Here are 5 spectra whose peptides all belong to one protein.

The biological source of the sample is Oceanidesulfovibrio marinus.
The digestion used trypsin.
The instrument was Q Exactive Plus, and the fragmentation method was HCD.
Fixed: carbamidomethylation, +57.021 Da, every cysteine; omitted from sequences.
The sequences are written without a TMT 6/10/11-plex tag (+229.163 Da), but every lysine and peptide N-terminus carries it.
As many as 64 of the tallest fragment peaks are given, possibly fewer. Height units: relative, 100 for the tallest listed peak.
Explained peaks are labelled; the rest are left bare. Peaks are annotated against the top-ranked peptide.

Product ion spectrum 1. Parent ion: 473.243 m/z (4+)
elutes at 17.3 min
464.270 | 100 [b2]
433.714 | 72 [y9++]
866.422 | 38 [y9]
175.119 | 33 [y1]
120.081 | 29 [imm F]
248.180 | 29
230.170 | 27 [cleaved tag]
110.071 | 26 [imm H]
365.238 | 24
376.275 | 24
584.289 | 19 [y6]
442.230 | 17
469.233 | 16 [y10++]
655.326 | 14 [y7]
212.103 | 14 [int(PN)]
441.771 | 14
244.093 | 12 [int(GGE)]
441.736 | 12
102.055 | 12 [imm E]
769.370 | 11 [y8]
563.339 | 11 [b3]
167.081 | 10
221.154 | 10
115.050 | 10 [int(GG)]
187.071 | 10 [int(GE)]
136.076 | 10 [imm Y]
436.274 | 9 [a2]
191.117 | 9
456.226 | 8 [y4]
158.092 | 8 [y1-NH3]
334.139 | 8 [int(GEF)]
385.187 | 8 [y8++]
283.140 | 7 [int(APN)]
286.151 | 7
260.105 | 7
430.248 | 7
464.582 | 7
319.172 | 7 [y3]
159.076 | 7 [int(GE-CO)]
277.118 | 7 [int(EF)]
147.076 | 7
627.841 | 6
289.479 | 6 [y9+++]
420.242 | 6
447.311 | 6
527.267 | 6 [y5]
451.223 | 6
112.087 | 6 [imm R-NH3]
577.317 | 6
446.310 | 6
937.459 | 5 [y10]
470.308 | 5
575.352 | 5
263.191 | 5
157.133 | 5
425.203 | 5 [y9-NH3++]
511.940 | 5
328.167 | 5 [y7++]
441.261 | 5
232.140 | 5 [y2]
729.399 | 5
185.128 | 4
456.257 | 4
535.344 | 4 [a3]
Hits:
#1 AYVGGEFAPNAGAHSGR (confidence 99%)

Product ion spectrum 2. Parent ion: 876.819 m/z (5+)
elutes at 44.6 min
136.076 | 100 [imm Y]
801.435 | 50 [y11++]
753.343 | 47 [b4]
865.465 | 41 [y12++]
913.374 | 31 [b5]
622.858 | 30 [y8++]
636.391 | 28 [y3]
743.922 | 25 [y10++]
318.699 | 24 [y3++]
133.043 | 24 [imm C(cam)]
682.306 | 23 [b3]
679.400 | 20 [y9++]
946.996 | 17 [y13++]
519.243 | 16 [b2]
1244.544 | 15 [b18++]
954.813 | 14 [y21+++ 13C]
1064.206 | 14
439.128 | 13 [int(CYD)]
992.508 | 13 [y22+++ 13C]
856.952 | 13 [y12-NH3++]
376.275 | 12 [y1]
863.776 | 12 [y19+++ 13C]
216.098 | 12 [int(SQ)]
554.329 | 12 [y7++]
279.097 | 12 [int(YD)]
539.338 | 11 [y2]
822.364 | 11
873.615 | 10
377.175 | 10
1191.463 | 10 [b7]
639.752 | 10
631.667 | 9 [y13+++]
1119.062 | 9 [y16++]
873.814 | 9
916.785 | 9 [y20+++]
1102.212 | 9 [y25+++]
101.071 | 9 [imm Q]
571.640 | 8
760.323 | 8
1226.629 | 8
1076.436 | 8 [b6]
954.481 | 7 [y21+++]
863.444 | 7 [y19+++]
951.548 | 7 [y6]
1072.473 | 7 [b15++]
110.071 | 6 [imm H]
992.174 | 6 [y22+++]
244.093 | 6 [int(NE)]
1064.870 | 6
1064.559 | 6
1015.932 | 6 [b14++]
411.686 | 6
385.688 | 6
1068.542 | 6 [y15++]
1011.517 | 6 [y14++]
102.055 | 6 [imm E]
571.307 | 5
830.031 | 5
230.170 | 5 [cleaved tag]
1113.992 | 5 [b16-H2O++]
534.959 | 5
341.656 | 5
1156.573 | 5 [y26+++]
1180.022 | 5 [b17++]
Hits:
#1 CEYACYDSQLLCHTLTNEYQDELHRPAFPYK (confidence 99%)

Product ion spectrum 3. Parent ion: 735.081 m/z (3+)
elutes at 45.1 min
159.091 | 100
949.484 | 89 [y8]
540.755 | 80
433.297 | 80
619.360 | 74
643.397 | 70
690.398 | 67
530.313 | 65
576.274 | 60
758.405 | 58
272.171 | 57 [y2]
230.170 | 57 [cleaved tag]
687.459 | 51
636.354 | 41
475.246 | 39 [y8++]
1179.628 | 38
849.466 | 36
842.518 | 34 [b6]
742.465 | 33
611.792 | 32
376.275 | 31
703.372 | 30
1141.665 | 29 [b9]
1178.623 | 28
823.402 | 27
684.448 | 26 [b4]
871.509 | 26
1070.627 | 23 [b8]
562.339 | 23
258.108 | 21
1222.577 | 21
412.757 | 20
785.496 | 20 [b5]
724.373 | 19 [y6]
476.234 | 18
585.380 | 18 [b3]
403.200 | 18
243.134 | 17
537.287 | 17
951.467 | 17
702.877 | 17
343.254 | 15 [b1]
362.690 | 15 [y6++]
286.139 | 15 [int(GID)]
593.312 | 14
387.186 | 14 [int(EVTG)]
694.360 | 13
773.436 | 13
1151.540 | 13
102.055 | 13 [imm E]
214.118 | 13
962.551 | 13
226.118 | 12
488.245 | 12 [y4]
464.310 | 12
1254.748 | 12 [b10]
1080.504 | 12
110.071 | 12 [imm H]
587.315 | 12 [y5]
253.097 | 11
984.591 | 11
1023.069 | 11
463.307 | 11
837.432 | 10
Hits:
#1 LLEVTGIDAIPQHVSEPR (confidence 99%)
Likely co-fragmented peptide: SGYVVNLTDWM[Oxidation]AGEGK [z=3] - 376.275 (y1), 433.297 (y2), 537.287 (b3), 562.339 (y3), 619.360 (y4), 636.354 (b4), 690.398 (y5), 837.432 (y6), 849.466 (b6), 962.551 (b7), 1178.623 (b9)

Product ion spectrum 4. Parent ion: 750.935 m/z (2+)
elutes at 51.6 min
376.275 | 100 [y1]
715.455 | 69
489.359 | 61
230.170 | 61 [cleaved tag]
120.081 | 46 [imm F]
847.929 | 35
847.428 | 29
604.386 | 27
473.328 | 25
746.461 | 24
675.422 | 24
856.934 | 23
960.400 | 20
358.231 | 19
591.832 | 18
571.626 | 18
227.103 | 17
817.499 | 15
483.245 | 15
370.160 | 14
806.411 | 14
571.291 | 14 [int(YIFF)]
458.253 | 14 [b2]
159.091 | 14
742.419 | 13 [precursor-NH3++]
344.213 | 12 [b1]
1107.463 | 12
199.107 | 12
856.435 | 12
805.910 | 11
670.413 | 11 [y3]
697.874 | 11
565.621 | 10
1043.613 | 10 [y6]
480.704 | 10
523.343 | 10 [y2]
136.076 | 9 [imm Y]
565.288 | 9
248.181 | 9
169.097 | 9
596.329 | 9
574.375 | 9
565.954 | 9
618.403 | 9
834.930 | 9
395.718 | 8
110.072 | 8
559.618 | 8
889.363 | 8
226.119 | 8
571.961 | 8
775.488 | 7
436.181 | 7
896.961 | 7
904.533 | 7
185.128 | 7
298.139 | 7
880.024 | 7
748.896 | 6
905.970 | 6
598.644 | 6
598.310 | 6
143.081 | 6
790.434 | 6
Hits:
#1 NNPYIFFK (confidence 98%)

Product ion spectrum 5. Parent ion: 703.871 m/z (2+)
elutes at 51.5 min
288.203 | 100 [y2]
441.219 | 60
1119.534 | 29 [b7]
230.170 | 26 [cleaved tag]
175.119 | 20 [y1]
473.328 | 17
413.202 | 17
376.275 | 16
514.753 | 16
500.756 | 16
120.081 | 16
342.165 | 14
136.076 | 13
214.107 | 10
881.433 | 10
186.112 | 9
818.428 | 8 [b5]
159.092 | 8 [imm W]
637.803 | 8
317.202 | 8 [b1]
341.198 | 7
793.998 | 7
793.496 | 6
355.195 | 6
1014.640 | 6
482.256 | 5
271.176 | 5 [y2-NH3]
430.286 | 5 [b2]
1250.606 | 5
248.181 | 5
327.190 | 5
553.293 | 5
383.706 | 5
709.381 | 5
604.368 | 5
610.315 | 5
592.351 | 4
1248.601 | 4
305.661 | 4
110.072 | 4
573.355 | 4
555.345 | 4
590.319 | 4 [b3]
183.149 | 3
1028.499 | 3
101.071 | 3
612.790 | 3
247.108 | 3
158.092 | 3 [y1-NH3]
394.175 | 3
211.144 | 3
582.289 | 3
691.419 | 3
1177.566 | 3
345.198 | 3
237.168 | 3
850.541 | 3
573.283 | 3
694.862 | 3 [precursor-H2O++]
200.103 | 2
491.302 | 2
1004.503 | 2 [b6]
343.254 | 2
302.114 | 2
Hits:
#1 SICDLWDLR (confidence 99%)

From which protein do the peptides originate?
Dissimilatory-type sulfite reductase subunit alpha (dsrA, A0A6P1ZMT0).

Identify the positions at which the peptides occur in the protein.
SICDLWDLR (117-125), CEYACYDSQLLCHTLTNEYQDELHRPAFPYK (183-213), AYVGGEFAPNAGAHSGR (253-269), LLEVTGIDAIPQHVSEPR (391-408), NNPYIFFK (409-416).

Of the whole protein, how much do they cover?
19%, that is 83 of 437 residues.